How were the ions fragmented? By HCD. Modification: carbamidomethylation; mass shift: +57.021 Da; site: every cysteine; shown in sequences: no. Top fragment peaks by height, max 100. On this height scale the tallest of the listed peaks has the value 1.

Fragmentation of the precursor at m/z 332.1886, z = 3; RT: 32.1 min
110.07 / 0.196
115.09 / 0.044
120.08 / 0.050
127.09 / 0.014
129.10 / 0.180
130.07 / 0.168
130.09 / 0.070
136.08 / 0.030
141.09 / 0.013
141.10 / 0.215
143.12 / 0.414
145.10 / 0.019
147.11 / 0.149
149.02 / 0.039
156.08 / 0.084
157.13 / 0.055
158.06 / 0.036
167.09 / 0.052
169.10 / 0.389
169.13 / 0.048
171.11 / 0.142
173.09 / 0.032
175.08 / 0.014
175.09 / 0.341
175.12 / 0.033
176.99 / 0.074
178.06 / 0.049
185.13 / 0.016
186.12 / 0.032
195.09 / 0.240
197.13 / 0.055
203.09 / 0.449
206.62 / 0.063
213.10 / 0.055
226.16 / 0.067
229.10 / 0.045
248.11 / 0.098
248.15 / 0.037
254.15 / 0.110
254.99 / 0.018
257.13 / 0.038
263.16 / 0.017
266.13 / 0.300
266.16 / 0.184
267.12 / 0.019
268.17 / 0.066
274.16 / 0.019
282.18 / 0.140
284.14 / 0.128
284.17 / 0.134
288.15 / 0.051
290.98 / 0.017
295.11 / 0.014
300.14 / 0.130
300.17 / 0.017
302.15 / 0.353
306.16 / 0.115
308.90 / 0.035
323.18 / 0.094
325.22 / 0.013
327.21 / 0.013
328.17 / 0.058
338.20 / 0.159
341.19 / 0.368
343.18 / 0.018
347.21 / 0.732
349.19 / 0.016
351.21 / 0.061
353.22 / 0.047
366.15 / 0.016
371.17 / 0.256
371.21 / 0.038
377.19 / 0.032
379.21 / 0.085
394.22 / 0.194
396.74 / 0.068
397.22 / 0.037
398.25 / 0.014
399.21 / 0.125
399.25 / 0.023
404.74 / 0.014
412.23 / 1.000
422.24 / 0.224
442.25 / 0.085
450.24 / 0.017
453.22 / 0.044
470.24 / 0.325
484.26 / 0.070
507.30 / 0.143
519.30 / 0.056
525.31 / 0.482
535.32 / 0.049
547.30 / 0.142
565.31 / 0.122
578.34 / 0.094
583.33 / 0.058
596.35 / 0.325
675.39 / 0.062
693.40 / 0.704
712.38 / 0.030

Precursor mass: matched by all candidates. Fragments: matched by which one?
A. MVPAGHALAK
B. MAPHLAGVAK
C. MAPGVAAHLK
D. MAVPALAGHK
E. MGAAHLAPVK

The answer is D, MAVPALAGHK.

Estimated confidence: very strong
Peak identities:
110.07 → imm(H)
129.10 → y1-H2O
130.09 → y1-NH3
141.10 → internal PA-CO
143.12 → internal AV-CO
147.11 → y1
157.13 → internal AL-CO
167.09 → internal GH-CO
169.10 → internal PA
169.13 → internal VP-CO
171.11 → internal AV
175.09 → a2
185.13 → internal AL
195.09 → internal GH
197.13 → internal VP
203.09 → b2
206.62 → y4++
263.16 → y5++
266.13 → internal AGH
266.16 → y2-H2O
268.17 → internal AVP
274.16 → a3
282.18 → internal PAL
284.17 → y2
302.15 → b3
323.18 → y3-H2O
341.19 → y3
347.21 → y7++
353.22 → internal PALA
371.21 → a4
379.21 → internal LAGH
394.22 → y4-H2O
396.74 → y8++
399.21 → b4
412.23 → y4
442.25 → a5
470.24 → b5
525.31 → y5
547.30 → internal PALAGH
583.33 → b6
596.35 → y6
693.40 → y7